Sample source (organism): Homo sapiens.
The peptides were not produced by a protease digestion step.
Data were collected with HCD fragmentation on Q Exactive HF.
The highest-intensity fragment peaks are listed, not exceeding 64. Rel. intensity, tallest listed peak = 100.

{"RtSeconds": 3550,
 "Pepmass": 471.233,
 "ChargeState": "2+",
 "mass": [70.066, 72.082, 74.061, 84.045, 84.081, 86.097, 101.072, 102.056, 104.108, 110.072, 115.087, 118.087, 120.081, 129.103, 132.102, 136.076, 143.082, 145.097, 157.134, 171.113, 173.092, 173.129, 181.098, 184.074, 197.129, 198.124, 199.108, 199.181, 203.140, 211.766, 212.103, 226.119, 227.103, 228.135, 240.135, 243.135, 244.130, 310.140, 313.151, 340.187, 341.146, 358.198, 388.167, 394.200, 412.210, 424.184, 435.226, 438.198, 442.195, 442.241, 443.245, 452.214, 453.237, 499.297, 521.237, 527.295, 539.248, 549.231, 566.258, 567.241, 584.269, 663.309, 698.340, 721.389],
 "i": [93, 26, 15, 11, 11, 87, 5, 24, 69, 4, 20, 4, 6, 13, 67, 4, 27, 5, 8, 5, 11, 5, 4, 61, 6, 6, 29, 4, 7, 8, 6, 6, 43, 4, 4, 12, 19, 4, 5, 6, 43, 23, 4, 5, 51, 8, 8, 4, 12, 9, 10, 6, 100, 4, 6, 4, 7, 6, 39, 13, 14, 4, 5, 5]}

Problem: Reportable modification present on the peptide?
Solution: No, there is none to report.

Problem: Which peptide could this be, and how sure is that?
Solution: AATPENPEI [fairly confident, 85%]

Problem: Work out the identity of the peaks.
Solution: 70.07 -> immonium P, 86.10 -> immonium L/I, 132.10 -> y1, 341.15 -> int. PEN, 566.26 -> b6-H2O, 143.08 -> b2, 102.06 -> immonium E, 358.20 -> y3, 115.09 -> a2, 244.13 -> b3, 74.06 -> immonium T, 584.27 -> b6, 567.24 -> b6-NH3, 442.20 -> int. TPEN, 243.14 -> y2-H2O, 84.05 -> immonium E-H2O, 340.19 -> y3-H2O, 452.21 -> b5-H2O, 226.12 -> b3-H2O, 698.34 -> y6, 663.31 -> b7-H2O, 438.20 -> int. PENP

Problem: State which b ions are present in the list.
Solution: b2, b3 and b6.

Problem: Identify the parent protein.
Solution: c-Myc-binding protein (MYCBP, Q99417), residues 54 to 62.